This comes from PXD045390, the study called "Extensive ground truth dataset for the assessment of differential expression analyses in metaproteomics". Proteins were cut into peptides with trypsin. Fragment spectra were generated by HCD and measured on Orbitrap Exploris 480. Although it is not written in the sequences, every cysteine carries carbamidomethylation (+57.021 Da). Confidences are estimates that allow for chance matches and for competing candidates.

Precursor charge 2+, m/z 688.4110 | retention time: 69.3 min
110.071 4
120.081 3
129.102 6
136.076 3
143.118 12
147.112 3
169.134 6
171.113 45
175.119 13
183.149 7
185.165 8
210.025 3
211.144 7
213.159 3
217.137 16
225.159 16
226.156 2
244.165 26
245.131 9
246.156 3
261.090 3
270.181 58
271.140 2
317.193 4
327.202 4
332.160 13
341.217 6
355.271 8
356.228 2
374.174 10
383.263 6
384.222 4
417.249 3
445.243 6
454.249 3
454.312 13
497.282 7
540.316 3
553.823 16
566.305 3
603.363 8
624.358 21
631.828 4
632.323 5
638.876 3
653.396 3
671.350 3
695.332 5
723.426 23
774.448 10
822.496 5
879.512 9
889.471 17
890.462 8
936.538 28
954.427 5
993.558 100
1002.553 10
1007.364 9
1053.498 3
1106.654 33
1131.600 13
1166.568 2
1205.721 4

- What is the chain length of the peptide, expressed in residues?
  Peptide length = 15 residues.

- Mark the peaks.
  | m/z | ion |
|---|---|
| 175.119 | y1 +R |
| 246.156 | y2 +A |
| 317.193 | y3 +A |
| 454.249 | y4 +H |
| 624.358 | y6 +GL |
| 723.426 | y7 +V |
| 822.496 | y8 +V |
| 879.512 | y9 +G |
| 936.538 | y10 +G |
| 993.558 | y11 +G |
| 497.282 | y11 2+ |
| 1106.654 | y12 +I |
| 553.823 | y12 2+ |
| 1205.721 | y13 +V |
| 603.363 | y13 2+ |
| 638.876 | y14 2+ +A |
| 171.113 | b2 +VA |
| 270.181 | b3 +V |
| 383.263 | b4 +I |
| 653.396 | b8 |
| 143.118 | a2 |
| 355.271 | a4 |
| 185.165 | int. VI-CO |
| 213.159 | int. VI |
| 271.140 | int. GGGV |
| 327.202 | int. VIGG |
| 341.217 | int. AVIG |
| 110.071 | imm(H) |

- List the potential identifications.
  VAVIGGGVVGLHAAR
Reliability: 99%
Could also be: nothing close
Probably mixed in: IMEIDGSDIVKR (2+), giving b2 245.131, b3 374.174, y7 774.448, y8 889.471, y9 1002.553, y10 1131.600